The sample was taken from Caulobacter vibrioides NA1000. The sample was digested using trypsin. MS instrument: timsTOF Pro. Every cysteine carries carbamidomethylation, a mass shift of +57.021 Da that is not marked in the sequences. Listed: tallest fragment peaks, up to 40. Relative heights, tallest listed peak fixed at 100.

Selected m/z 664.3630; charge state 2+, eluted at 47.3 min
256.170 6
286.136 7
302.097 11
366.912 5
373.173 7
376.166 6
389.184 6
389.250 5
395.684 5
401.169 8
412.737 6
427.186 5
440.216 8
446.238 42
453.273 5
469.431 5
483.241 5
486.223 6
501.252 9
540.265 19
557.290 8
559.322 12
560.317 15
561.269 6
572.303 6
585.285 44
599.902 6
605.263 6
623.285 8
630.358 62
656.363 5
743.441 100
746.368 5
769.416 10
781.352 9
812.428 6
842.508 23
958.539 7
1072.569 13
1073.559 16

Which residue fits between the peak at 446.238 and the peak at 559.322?
A gap of 113.084 fits leucine or isoleucine (L/I), residue mass 113.084.

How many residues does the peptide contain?
13 residues.

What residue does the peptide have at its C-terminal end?
Arginine (R).

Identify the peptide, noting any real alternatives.
- ALADDVLALAAER - 0.99

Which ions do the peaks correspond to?
- 256.170: b3
- 302.097: internal-ADD
- 401.169: internal-ADDV
- 446.238: y4
- 486.223: b5
- 559.322: y5
- 572.303: y11++
- 585.285: b6
- 630.358: y6
- 743.441: y7
- 769.416: b8
- 842.508: y8
- 1072.569: y10

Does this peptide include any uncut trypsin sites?
Count: 0.

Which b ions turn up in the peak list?
b3, b5, b6 and b8.